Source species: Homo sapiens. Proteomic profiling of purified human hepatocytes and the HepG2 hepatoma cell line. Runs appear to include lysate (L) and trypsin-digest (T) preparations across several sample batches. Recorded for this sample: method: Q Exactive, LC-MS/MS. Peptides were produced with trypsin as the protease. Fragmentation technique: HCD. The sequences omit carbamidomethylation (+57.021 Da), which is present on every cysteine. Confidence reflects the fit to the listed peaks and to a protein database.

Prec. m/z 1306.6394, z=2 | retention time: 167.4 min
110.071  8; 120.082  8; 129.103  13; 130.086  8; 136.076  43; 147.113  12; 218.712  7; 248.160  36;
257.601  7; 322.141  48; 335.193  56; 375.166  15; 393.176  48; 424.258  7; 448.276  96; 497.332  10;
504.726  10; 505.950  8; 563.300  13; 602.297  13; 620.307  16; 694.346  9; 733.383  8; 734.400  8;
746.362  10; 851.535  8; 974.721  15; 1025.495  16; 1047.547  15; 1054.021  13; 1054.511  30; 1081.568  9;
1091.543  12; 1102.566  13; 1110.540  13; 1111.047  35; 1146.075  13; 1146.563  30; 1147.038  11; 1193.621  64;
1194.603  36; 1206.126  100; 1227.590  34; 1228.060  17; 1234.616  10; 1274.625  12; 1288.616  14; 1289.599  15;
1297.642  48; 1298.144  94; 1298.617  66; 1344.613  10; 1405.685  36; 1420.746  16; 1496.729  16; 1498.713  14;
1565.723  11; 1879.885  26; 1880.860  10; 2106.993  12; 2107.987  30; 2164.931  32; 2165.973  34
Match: SAYALGGLGSGICPN[Deamidated]RETLMDLSTK, 0.99
Formula: C110H182N30O39S2
From protein: Carbamoyl-phosphate synthase [ammonia], mitochondrial (CPS1, P31327)
Protein positions: 588-612
Measured neutral mass: 2611.264 Da
Order not shown by the fragments: S1-A2, G9-I12, P14-N15, R16-L19
Assigned peaks: 129.103 = y1-H2O | 130.086 = y1-NH3 | 136.076 = immonium Y | 147.113 = y1 | 248.160 = y2 | 322.141 = b3 | 335.193 = y3 | 375.166 = b4-H2O | 393.176 = b4 | 448.276 = y4 | 563.300 = y5 | 602.297 = b7-H2O | 620.307 = b7 | 694.346 = y6 | 733.383 = b8 | 1025.495 = b20++ | 1047.547 = b12 | 1054.021 = y20++ | 1110.540 = y21++ | 1146.075 = y22++ | 1193.621 = y10 | 1227.590 = y23++ | 1297.642 = precursor-H2O++ | 1298.144 = precursor-NH3++ | 1405.685 = y12 | 1565.723 = y13 | 1879.885 = y17 | 2106.993 = y20 | 2107.987 = y20 isotope